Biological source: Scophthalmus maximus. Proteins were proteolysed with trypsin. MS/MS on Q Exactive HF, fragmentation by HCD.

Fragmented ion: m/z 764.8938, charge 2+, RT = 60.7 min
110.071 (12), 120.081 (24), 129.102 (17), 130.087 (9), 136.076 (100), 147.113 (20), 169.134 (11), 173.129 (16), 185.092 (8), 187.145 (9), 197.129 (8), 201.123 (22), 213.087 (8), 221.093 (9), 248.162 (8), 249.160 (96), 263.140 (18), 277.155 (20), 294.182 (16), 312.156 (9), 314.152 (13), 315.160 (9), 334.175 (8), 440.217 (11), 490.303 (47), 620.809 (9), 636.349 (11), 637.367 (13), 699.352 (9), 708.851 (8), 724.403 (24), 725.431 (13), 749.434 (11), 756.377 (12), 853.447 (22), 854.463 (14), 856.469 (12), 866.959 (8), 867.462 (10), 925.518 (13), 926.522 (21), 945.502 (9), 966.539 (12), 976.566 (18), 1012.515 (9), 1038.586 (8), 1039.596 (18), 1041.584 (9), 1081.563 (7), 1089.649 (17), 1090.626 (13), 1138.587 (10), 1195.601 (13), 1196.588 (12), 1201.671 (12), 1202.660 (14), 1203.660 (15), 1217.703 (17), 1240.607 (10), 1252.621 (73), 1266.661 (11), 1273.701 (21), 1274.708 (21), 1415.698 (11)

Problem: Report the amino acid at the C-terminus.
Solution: K, that is, lysine.

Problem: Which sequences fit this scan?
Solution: LYGGGDLESFPVFK
Confidence: very likely, 90%

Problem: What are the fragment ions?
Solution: 120.081 is immonium F; 129.102 is y1-18; 130.087 is y1-17; 136.076 is immonium Y; 147.113 is y1; 169.134 is int PV-28; 197.129 is int PV; 221.093 is int YG; 249.160 is a2; 277.155 is b2; 294.182 is y2; 334.175 is b3; 490.303 is y4; 637.367 is y5; 724.403 is y6; 756.377 is precursor-17^2+; 853.447 is y7; 966.539 is y8; 1081.563 is y9; 1138.587 is y10; 1195.601 is y11; 1252.621 is y12; 1415.698 is y13
Further peaks fit a co-eluting peptide: DPVQLNLLYVQAR, charge 2, m/z 764.93; its peaks: 213.087 is b2; 312.156 is b3; 440.217 is b4; 636.349 is y5; 749.434 is y6; 1089.649 is y9; 1217.703 is y10